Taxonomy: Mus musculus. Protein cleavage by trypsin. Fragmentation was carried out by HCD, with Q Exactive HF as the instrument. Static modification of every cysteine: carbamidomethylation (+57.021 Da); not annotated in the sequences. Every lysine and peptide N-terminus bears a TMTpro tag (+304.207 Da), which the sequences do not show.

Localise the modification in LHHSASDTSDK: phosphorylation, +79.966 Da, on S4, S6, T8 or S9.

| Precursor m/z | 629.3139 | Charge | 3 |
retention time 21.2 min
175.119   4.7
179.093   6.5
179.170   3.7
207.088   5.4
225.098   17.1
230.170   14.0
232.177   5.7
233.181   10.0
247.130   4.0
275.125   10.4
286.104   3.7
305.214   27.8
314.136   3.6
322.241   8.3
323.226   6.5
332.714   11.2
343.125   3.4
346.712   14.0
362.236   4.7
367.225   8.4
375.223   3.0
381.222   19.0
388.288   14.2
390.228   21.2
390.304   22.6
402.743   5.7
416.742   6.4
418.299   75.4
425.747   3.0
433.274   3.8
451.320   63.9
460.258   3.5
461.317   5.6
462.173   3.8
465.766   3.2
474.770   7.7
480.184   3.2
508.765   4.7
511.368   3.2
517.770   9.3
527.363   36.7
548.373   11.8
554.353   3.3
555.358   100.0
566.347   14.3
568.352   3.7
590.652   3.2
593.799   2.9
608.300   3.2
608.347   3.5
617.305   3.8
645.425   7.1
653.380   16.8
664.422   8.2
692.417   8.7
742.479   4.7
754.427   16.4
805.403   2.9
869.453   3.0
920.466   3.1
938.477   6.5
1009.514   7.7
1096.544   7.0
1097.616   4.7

On the basis of b4(2+) at 390.228 and b5(2+) at 425.747, the site that fits is S6, not S4. For y4 at 754.427 and y5 at 869.453, S6 gives a match and placement on T8 gives none. The evidence from y3 at 653.380, y4 at 754.427 and y5 at 869.453 fits S6 and not S9. The answer is S6, corresponding to LHHSAS[+79.9663]DTSDK.

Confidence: probable, 90%
Also possible: LHHS[+79.9663]ASDTSDK, unlikely, 10%
Identified fragments (first sequence): 207.09 -> internal HS-H2O, 225.10 -> internal HS, 247.13 -> internal HH-CO, 275.13 -> internal HH, 305.21 -> intact tag, 346.71 -> b3(2+), 381.22 -> b4-H2O(2+), 390.23 -> b4(2+), 390.30 -> a1, 416.74 -> b5-H2O(2+), 418.30 -> b1, 425.75 -> b5(2+), 451.32 -> y1, 460.26 -> b6-H3PO4(2+), 517.77 -> b7-H3PO4(2+), 527.36 -> a2, 555.36 -> b2, 566.35 -> y2, 617.31 -> y9-H3PO4(2+), 653.38 -> y3, 664.42 -> a3, 692.42 -> b3, 754.43 -> y4, 869.45 -> y5, 938.48 -> y6-H3PO4, 1009.51 -> y7-H3PO4, 1096.54 -> y8-H3PO4